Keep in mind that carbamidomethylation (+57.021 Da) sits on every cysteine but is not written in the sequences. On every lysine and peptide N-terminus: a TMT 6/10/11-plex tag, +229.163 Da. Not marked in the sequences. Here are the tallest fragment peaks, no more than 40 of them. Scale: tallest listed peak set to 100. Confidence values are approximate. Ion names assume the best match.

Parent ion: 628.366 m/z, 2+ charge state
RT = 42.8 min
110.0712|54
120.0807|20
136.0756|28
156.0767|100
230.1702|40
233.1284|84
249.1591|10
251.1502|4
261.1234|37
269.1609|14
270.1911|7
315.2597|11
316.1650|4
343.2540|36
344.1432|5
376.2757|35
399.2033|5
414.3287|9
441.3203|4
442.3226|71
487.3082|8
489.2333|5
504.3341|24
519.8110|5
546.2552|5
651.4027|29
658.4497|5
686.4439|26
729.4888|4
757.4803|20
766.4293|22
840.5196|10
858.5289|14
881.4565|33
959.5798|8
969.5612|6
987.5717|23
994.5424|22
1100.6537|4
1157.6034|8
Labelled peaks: 156.08 y1+, 269.16 y2+, 343.25 b1+, 442.32 b2+, 686.44 b4+, 757.48 b5+, 858.53 b6+, 987.57 b7+, 1100.65 b8+, 251.15 y2-H2O+, 840.52 b6-H2O+, 969.56 b7-H2O+, 315.26 a1+, 414.33 a2+, 658.45 a4+, 729.49 a5+, 959.58 a7+, 316.17 int PFA, 546.26 int PFATE, 110.07 immonium H, 120.08 immonium F, 230.17 tag ion
Suggested sequence: LVPFATELH [0.99]
PTMs: only the fixed ones
Chemical formula: C57[13C]4H95N12[15N]O15
Intensity explained: 57%
Bonds covered: 7 of 8
From protein: Apolipoprotein A-IV (APOA4, P06727)
Protein positions: 80-88
Measured neutral mass: 1254.717 Da
Cleavage: one end was not made by the enzyme

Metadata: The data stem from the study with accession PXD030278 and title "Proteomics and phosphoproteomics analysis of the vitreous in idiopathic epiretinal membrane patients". The sample analysed here came from Homo sapiens. Proteins were digested with trypsin. Note that the data were acquired on Orbitrap Exploris 480 with HCD fragmentation.